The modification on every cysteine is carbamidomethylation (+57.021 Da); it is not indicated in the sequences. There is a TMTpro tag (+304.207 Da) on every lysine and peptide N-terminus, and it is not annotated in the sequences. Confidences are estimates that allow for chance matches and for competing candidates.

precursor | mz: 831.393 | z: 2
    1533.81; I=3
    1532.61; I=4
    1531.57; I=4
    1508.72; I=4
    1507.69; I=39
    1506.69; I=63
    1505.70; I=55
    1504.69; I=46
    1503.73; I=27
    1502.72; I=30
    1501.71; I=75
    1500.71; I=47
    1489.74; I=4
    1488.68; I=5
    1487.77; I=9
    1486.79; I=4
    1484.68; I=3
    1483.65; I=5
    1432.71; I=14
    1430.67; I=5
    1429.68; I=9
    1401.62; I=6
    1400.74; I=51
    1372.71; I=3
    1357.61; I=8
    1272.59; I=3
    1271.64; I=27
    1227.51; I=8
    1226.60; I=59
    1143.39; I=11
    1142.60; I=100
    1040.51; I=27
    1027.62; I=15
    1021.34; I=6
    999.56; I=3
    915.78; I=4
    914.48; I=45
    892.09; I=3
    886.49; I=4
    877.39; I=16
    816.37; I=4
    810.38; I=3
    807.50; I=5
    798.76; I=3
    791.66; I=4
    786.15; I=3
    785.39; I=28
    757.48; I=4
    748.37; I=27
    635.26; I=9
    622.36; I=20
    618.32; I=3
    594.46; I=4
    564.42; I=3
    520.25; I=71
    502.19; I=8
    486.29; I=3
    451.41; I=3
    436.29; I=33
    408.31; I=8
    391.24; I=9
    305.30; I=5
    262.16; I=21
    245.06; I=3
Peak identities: 1142.60 b6, 520.25 y4, 1226.60 y9, 1400.74 b8, 914.48 b4, 436.29 b1, 785.39 b3, 748.37 y6, 1040.51 y8, 1271.64 b7, 262.16 y2, 622.36 b2, 877.39 y7, 1027.62 b5, 635.26 y5, 391.24 y3, 1487.77 b9, 1227.51 y9 isotope, 502.19 y4-H2O, 408.31 a1, 1401.62 b8 isotope, 1488.68 b9 isotope, 594.46 a2, 757.48 a3, 886.49 a4, 1272.59 b7 isotope, 999.56 a5, 1372.71 a8, 245.06 y2-NH3, 618.32 y5-NH3
Shortlist:
1. MWYELDEESR [99%]
Modifications: only the fixed ones | Molecular formula: C67[13C]7H109N15[15N]2O24S | Theoretical neutral mass: 1660.7728 Da | Intensity explained: 55% | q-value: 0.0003 | Taxon: Homo sapiens | Neutral mass: 1660.771 Da | Order taken from the database: none

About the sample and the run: Organism of origin: Homo sapiens. HEK293T lysate mixed with EGTA, CaCl2, MgCl2 or both, heated 42-62 °C, soluble fraction collected; reduced, alkylated, SP3 cleanup, LysC/trypsin digestion, TMTpro labelling, fractionation; Orbitrap Eclipse LC-MS/MS. Sample details: strain: HEK293T; material: cell lysate, soluble fraction after heating; treatment: thermal gradient 42-62 °C (PISA); fraction: 2. The sample was digested using trypsin. Fragment spectra were generated by CID and measured on Orbitrap Eclipse. Fragment m/z values are accurate only to about 0.5.